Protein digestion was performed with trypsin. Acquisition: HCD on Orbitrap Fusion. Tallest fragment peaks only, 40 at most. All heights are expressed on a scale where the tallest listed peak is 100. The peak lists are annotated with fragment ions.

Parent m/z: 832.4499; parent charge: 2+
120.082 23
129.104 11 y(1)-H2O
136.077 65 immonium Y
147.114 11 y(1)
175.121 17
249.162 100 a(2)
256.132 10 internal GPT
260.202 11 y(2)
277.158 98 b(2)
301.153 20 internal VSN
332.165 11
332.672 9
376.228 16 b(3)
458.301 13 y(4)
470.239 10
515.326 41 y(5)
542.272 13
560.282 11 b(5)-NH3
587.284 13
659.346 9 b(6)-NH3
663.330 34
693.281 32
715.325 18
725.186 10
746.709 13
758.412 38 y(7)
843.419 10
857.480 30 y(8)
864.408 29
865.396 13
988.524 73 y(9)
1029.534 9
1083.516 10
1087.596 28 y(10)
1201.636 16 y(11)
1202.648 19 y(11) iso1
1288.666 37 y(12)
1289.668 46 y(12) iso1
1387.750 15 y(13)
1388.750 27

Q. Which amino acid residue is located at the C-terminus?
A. K (lysine).

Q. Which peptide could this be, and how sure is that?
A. LYVSNVMVNEGPTLK (prob. 99%)

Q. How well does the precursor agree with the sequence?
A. The m/z should be 832.4398 in theory, so the error is +12.1 ppm.

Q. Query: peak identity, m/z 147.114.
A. You are looking at y(1) at m/z 147.114, which corresponds to the last residue (K), charge 1+.